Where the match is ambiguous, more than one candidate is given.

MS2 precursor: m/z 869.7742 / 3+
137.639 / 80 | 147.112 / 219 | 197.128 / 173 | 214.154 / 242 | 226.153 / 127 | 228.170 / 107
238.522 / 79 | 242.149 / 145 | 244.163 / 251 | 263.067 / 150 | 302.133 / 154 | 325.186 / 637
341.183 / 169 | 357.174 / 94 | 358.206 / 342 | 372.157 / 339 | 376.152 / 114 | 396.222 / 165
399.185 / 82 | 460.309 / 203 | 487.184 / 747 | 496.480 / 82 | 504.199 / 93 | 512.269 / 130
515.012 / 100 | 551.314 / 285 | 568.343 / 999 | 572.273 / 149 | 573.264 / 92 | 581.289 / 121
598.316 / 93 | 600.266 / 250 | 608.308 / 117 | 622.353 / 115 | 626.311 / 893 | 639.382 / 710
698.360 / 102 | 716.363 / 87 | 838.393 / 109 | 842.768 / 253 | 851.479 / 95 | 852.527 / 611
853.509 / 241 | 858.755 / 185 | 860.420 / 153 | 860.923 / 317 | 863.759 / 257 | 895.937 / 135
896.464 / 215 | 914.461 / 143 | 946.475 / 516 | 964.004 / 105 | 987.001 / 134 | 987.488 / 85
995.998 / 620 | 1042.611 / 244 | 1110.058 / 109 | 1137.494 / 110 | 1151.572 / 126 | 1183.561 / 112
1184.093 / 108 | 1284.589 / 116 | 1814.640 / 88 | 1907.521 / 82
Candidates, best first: {"QLM(+15.99)DIVTASSNNM(+15.99)QPEKLDTLVK": 0.90}
Elemental formula: C109H187N29O40S2; Theoretical neutral mass: 2606.2932 Da; Explained intensity: 41%; Backbone bonds with an ion: 10 of 22; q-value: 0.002; Source protein: Eukaryotic translation initiation factor 3 subunit F (eif-3.F, Q18967); Measured neutral mass: 2606.301 Da
Fragment annotation: 147.112 y1; 214.154 a2; 228.170 y2-H2O; 242.149 b2; 325.186 b3-CH4SO; 372.157 b3-NH3; 376.152 LM(+15.99)D internal; 460.309 y4; 487.184 b4-NH3; 504.199 b4; 600.266 b5-NH3; 698.360 b6-H2O; 716.363 b6; 860.420 y15++; 863.759 parent-H2O+++; 895.937 y16++; 946.475 y17++; 964.004 y18-CH4SO++; 987.001 y18-H2O++; 987.488 y18-NH3++; 995.998 y18++; 1042.611 y9; 1110.058 y20++; 1151.572 y21-CH4SO++; 1183.561 y21++

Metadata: The specimen is from Caenorhabditis elegans. Experimental condition: material: embryos; treatment: heat stress (26 °C); extract: GFP-Trap immunoprecipitation. Peptides were generated by digestion with trypsin. The spectra come from Orbitrap Exploris 480, and fragmentation was by HCD.